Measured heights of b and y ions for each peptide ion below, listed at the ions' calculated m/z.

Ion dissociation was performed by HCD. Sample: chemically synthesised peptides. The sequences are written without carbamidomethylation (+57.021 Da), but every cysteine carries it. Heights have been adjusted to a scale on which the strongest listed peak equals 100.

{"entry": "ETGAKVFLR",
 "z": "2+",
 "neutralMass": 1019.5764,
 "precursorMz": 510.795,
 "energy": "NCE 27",
 "mz_array": [175.119, 231.098, 288.119, 288.203, 331.721, 359.156, 367.240, 395.750, 435.271, 446.274, 487.251, 534.340, 586.320, 662.435, 733.472, 790.493, 846.472, 891.541],
 "intensity_array": [21.0, 13.0, 9.0, 8.0, 11.0, 6.0, 4.0, 67.0, 52.0, 100.0, 3.0, 74.0, 7.0, 48.0, 12.0, 62.0, 6.0, 3.0],
 "annotation": ["y1", "b2", "b3", "y2", "y5²⁺", "b4", "y6²⁺", "y7²⁺", "y3", "y8²⁺", "b5", "y4", "b6", "y5", "y6", "y7", "b8", "y8"]}

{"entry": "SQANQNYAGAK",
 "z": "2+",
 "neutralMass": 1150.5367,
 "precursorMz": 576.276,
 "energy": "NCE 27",
 "mz_array": [147.113, 216.098, 218.150, 275.171, 287.135, 346.208, 401.178, 433.212, 468.730, 509.272, 529.237, 532.760, 623.315, 643.279, 751.373, 865.416, 877.380, 936.453],
 "intensity_array": [5.0, 70.0, 2.0, 14.0, 17.0, 11.0, 4.0, 2.0, 4.0, 8.0, 3.0, 4.0, 15.0, 1.0, 14.0, 39.0, 2.0, 100.0],
 "annotation": ["y1", "b2", "y2", "y3", "b3", "y4", "b4", "y8²⁺", "y9²⁺", "y5", "b5", "y10²⁺", "y6", "b6", "y7", "y8", "b8", "y9"]}

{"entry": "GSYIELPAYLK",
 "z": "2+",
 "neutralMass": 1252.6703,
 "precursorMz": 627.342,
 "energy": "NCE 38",
 "mz_array": [145.061, 147.113, 260.197, 308.124, 417.242, 421.208, 423.260, 494.297, 550.251, 591.350, 704.434, 833.477, 946.561],
 "intensity_array": [4.0, 18.0, 22.0, 17.0, 29.0, 3.0, 34.0, 9.0, 1.0, 100.0, 25.0, 29.0, 11.0],
 "annotation": ["b2", "y1", "y2", "b3", "y7²⁺", "b4", "y3", "y4", "b5", "y5", "y6", "y7", "y8"]}

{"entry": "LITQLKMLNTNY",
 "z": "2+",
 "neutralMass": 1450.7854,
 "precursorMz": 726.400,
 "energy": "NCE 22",
 "mz_array": [182.081, 227.175, 296.124, 328.223, 397.172, 456.282, 471.296, 511.215, 528.318, 562.792, 569.366, 578.842, 613.316, 624.299, 635.863, 669.858, 697.461, 755.339, 828.501, 883.434, 941.585, 996.518, 1055.628, 1124.577, 1156.676, 1225.625, 1270.719, 1338.709],
 "intensity_array": [15.0, 100.0, 76.0, 31.0, 40.0, 32.0, 4.0, 58.0, 10.0, 4.0, 54.0, 25.0, 70.0, 11.0, 53.0, 5.0, 13.0, 15.0, 25.0, 60.0, 93.0, 35.0, 42.0, 25.0, 44.0, 93.0, 9.0, 2.0],
 "annotation": ["y1", "b2", "y2", "b3", "y3", "b4", "b8²⁺", "y4", "b9²⁺", "y9²⁺", "b5", "b10²⁺", "y10²⁺", "y5", "b11²⁺", "y11²⁺", "b6", "y6", "b7", "y7", "b8", "y8", "b9", "y9", "b10", "y10", "b11", "y11"]}

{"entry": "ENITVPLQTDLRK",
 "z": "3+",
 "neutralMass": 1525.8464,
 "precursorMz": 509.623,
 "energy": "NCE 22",
 "mz_array": [244.093, 357.177, 416.298, 485.788, 535.322, 585.846, 632.373, 642.388, 699.409, 760.431, 970.568],
 "intensity_array": [10.0, 2.0, 2.0, 100.0, 45.0, 90.0, 3.0, 24.0, 2.0, 2.0, 4.0],
 "annotation": ["b2", "b3", "y3", "y8²⁺", "y9²⁺", "y10²⁺", "y5", "y11²⁺", "y12²⁺", "y6", "y8"]}

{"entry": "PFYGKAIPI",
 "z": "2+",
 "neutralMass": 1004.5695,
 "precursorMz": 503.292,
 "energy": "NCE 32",
 "mz_array": [132.102, 229.155, 245.128, 342.239, 389.218, 408.192, 437.745, 465.213, 593.308, 598.392, 664.345, 761.456, 777.429, 908.524],
 "intensity_array": [1.0, 100.0, 23.0, 3.0, 1.0, 6.0, 1.0, 3.0, 12.0, 3.0, 25.0, 5.0, 22.0, 3.0],
 "annotation": ["y1", "y2", "b2", "y3", "b7²⁺", "b3", "b8²⁺", "b4", "b5", "y6", "b6", "y7", "b7", "y8"]}

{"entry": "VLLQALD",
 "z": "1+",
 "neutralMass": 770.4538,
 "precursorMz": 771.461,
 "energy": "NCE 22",
 "mz_array": [213.160, 247.129, 318.166, 326.244, 446.225, 454.302, 525.340, 559.309, 638.424, 672.393],
 "intensity_array": [10.0, 1.0, 2.0, 11.0, 29.0, 36.0, 100.0, 28.0, 100.0, 3.0],
 "annotation": ["b2", "y2", "y3", "b3", "y4", "b4", "b5", "y5", "b6", "y6"]}

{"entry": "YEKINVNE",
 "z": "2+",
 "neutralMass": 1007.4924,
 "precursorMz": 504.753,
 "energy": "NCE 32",
 "mz_array": [148.060, 262.103, 293.113, 324.671, 361.172, 374.205, 421.208, 431.227, 475.215, 534.292, 648.335, 716.394, 747.404, 845.436, 861.446],
 "intensity_array": [100.0, 90.7, 64.0, 8.0, 5.3, 9.3, 28.0, 2.7, 5.3, 48.0, 85.4, 66.7, 70.7, 36.0, 9.3],
 "annotation": ["y1", "y2", "b2", "b5²⁺", "y3", "b6²⁺", "b3", "b7²⁺", "y4", "b4", "b5", "y6", "b6", "y7", "b7"]}

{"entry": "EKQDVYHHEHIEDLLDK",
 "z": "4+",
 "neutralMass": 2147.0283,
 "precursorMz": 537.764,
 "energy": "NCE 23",
 "mz_array": [147.113, 423.234, 549.942, 603.335, 624.815, 630.971, 652.294, 667.982, 693.344, 732.377],
 "intensity_array": [33.3, 66.7, 100.0, 33.3, 66.7, 100.0, 66.7, 66.7, 33.3, 66.7],
 "annotation": ["y1", "y7²⁺", "y13³⁺", "y5", "y10²⁺", "y15³⁺", "b10²⁺", "b16³⁺", "y11²⁺", "y6"]}

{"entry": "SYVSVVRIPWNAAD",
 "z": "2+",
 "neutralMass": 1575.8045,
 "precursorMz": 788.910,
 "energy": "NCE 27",
 "mz_array": [134.045, 205.082, 251.103, 276.119, 350.171, 390.162, 437.203, 536.271, 635.340, 651.354, 673.294, 686.872, 722.391, 786.378, 791.441, 904.525, 942.479, 1041.548, 1140.616, 1187.657, 1227.648, 1301.700, 1326.716, 1372.737],
 "intensity_array": [8.0, 12.0, 69.0, 5.0, 19.0, 5.0, 10.0, 5.0, 3.0, 16.0, 68.0, 40.0, 8.0, 15.0, 45.0, 100.0, 26.0, 37.0, 13.0, 14.0, 51.0, 13.0, 14.0, 7.0],
 "annotation": ["y1", "y2", "b2", "y3", "b3", "y4", "b4", "b5", "b6", "b11²⁺", "y6", "b12²⁺", "b13²⁺", "y7", "b7", "b8", "y8", "y9", "y10", "b10", "y11", "b11", "y12", "b12"]}

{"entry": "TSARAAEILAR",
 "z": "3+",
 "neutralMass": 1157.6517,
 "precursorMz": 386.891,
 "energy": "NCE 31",
 "mz_array": [175.119, 180.124, 189.087, 246.156, 279.653, 359.240, 416.225, 450.275, 457.259, 472.324, 485.793, 487.262, 529.309, 558.299, 601.367, 672.404, 687.342, 743.441, 800.426],
 "intensity_array": [23.0, 2.0, 6.0, 22.0, 1.0, 42.0, 2.0, 3.0, 6.0, 22.0, 52.0, 2.0, 100.0, 11.0, 8.0, 6.0, 26.0, 9.0, 3.0],
 "annotation": ["y1", "y3²⁺", "b2", "y2", "b6²⁺", "y3", "b4", "y8²⁺", "b9²⁺", "y4", "y9²⁺", "b5", "y10²⁺", "b6", "y5", "y6", "b7", "y7", "b8"]}

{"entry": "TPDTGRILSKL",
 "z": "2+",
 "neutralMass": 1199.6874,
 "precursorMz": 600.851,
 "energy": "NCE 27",
 "mz_array": [132.102, 199.108, 260.197, 314.135, 347.229, 444.287, 471.256, 501.801, 535.304, 550.327, 741.389, 786.520, 854.473, 887.567, 941.505, 1002.594],
 "intensity_array": [12.4, 12.4, 18.6, 16.5, 17.5, 13.4, 4.1, 20.6, 100.0, 85.5, 5.2, 9.3, 30.9, 11.3, 28.9, 23.7],
 "annotation": ["y1", "b2", "y2", "b3", "y3", "y8²⁺", "b9²⁺", "y9²⁺", "b10²⁺", "y10²⁺", "b7", "y7", "b8", "y8", "b9", "y9"]}

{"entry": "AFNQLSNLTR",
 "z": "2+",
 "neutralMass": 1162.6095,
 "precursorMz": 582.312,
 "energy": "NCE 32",
 "mz_array": [175.119, 219.113, 276.167, 333.156, 389.251, 461.214, 473.259, 503.294, 574.298, 590.326, 703.410, 831.468, 945.511],
 "intensity_array": [12.0, 24.0, 13.0, 10.0, 8.0, 6.0, 2.0, 17.0, 3.0, 100.0, 94.0, 40.0, 61.0],
 "annotation": ["y1", "b2", "y2", "b3", "y3", "b4", "y8²⁺", "y4", "b5", "y5", "y6", "y7", "y8"]}